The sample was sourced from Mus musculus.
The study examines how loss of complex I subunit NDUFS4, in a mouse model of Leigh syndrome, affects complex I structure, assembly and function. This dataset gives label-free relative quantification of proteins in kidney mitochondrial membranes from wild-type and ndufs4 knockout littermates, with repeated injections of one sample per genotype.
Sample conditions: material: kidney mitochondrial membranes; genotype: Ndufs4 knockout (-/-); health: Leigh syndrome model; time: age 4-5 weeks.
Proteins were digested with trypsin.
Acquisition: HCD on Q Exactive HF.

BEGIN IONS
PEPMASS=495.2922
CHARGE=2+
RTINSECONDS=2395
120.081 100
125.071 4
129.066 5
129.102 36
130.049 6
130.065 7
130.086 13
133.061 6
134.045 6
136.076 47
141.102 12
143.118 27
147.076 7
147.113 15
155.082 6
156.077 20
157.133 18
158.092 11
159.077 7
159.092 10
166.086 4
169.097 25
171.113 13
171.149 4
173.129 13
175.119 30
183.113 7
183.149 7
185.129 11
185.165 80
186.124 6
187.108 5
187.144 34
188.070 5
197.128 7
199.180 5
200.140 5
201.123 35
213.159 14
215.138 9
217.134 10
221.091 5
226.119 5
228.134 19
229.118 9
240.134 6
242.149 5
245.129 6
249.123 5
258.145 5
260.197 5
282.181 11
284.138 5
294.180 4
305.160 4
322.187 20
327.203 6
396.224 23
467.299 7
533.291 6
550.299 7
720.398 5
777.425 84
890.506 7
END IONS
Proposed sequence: VIGGLVEFR, near certain, 99%
Modifications: none
Precursor error: -0.7 ppm
Bonds covered: 7 of 8
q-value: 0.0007
Organism: Mus musculus
Neutral mass: 988.570 Da
Labelled peaks:
ion	m/z
y1+ +R	175.12
y2+ +F	322.19
y4+ +VE	550.30
y6+ +GL	720.40
y7+ +G	777.43
y8+ +I	890.51
b2+ +VI	213.16
b4+ +GG	327.20
y1-NH3+	158.09
y2-NH3+	305.16
a2+	185.17
int(IGG)	228.13
Imm-F	120.08